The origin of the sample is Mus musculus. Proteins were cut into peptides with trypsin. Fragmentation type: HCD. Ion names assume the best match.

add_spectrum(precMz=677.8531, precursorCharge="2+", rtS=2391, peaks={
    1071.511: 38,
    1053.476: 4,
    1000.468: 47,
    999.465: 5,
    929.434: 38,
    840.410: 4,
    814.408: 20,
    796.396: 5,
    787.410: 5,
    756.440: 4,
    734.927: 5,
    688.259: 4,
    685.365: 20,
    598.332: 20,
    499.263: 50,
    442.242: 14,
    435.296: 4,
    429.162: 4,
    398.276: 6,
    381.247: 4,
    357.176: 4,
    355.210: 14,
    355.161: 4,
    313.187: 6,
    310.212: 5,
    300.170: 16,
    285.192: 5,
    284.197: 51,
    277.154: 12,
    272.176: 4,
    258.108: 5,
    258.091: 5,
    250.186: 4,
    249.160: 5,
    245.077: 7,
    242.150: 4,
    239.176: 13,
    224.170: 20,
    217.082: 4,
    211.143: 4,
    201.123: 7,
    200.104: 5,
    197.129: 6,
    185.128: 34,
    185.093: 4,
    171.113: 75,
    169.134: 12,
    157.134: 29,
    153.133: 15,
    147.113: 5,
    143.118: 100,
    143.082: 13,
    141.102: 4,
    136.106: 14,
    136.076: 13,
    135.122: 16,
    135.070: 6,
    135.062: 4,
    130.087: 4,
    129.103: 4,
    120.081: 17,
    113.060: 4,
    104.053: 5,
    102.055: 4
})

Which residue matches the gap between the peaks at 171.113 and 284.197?
The peaks are 113.084 apart, matching leucine or isoleucine (L/I) with residue mass 113.084.

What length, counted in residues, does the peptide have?
14 residues.

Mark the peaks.
143.118	a2+
171.113	b2+
284.197	b3+
499.263	y5+
1000.468	y10+
1071.511	y11+
929.434	y9+
185.128	internal LA
157.134	internal LA-CO
814.408	y8+
685.365	y7+
224.170	y2+
598.332	y6+
135.122	y1-H2O+
153.133	y1+
136.106	y1-NH3+
355.210	y3+
442.242	y4+
143.082	internal AA
245.077	internal DE
796.396	y8-H2O+
104.053	M immonium
258.108	internal AAD
217.082	internal ES
102.055	E immonium

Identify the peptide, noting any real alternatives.
#1 GILAADESVGSMAK[Label:13C(6)]	99%

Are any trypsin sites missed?
No missed cleavages.

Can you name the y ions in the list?
y1, y2, y3, y4, y5, y6, y7, y8, y9, y10 and y11.

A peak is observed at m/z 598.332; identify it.
The identity of the m/z 598.332 peak is y6+: the last 6 residues (VGSMAK), charge 1+.